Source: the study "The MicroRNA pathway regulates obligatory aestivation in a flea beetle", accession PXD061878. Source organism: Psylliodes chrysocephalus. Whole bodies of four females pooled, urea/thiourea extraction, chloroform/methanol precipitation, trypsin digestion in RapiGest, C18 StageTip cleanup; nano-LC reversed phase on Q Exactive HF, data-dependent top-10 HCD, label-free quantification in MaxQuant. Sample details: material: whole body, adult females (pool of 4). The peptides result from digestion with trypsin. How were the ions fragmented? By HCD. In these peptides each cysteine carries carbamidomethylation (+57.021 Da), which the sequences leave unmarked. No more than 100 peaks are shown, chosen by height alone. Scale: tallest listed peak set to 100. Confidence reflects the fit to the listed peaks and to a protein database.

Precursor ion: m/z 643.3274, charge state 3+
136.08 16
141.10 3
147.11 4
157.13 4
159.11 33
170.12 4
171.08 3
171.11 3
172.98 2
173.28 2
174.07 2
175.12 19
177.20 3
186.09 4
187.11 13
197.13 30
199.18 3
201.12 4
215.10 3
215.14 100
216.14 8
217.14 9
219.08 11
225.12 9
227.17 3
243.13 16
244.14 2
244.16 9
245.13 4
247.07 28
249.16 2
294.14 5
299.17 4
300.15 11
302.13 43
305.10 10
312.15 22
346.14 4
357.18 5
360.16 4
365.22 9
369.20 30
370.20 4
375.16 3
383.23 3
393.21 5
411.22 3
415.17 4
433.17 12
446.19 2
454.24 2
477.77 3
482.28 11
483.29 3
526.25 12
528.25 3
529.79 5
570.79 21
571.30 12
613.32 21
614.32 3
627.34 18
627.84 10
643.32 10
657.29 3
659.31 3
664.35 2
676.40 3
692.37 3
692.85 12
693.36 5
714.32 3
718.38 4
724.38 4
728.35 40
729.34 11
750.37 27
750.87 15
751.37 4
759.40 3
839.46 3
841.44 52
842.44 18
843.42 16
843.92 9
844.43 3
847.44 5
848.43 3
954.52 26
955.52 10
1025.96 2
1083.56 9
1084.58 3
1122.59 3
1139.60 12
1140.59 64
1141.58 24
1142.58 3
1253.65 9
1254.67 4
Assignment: EISVDMIGQ[Deamidated]ILDMLGHR [near certain]
Calculated monoisotopic mass: 1926.9543 Da | Mass error: +3.1 ppm | Protein match: EF-hand domain-containing protein (PSYICH_LOCUS10773, A0A9P0D503) | Organism: Psylliodes chrysocephalus | Precursor neutral mass: 1926.960 Da | Residues the ladder does not order: E1-I2, S3-V4, G15-H16
Explained peaks:
- 159.11: int(SV-28)
- 175.12: y1
- 187.11: int(SV)
- 199.18: int(IL-28)
- 201.12: int(IS)
- 215.10: int(VD)
- 215.14: a2
- 216.14: a2 iso1
- 217.14: int(MI-28)
- 219.08: int(DM-28)
- 225.12: b2-18
- 227.17: int(IL)
- 243.13: b2
- 244.14: b2 iso1
- 245.13: int(MI)
- 247.07: int(DM)
- 300.15: int(IGQ[Deamidated])
- 302.13: int(SVD)
- 312.15: b3-18
- 346.14: int(VDM)
- 360.16: int(DMI)
- 369.20: y3
- 411.22: b4-18
- 433.17: int(SVDM)
- 477.77: y8^2
- 482.28: y4
- 483.29: y4 iso1
- 526.25: b5-18
- 570.79: y10^2
- 571.30: y10^2 iso1
- 613.32: y5
- 614.32: y5 iso1
- 627.34: y11^2
- 627.84: y11^2 iso1
- 657.29: b6-18
- 692.85: y12^2
- 728.35: y6
- 750.37: y13^2
- 750.87: y13^2 iso1
- 751.37: y13^2 iso2
- 841.44: y7
- 842.44: y7 iso1
- 843.42: y15^2
- 843.92: y15^2 iso1
- 954.52: y8
- 955.52: y8 iso1
- 1083.56: y9
- 1122.59: y10-18
- 1140.59: y10